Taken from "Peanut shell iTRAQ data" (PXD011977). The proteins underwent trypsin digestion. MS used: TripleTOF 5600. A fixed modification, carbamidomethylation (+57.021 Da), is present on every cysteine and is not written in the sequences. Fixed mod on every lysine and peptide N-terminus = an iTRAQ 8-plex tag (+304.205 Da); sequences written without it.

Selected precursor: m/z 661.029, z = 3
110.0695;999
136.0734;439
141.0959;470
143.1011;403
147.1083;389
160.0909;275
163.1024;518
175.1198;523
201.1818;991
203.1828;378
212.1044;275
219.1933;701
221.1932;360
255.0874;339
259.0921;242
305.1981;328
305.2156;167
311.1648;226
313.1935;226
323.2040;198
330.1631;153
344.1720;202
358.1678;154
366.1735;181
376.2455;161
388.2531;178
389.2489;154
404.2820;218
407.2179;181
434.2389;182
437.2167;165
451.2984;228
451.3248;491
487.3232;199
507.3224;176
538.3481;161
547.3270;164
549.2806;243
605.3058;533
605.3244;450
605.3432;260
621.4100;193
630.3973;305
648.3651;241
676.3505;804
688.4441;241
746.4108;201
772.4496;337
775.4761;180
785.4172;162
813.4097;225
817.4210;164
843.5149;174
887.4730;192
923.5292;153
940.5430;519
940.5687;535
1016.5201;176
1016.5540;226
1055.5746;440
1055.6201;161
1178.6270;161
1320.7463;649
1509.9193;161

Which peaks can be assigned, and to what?
y1 = 175.1198; y3 = 389.2489; y5 = 630.3973; y7 = 843.5149; y8 = 940.5687; y9 = 1055.5746; y13++ = 746.4108; b3 = 605.3244; b4 = 676.3505; b5 = 813.4097; b5++ = 407.2179; y8-NH3 = 923.5292; a4 = 648.3651; int. DAHI = 437.2167; imm H = 110.0695; cleaved tag = 305.2156

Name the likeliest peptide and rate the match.
QGDAHIDPNVLQLTR, probability 0.99

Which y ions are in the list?
y1, y3, y5, y7, y8, y9 and y13.

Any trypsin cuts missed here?
The peptide contains none.

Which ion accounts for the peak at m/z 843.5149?
At m/z 843.5149: y7, corresponding to the last 7 residues (NVLQLTR), charge 1+.

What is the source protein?
Legume lectin domain-containing protein (Ahy_A09g041451, A0A445BCT0), residues 46 to 60; it is shared, with other genes numbering 1.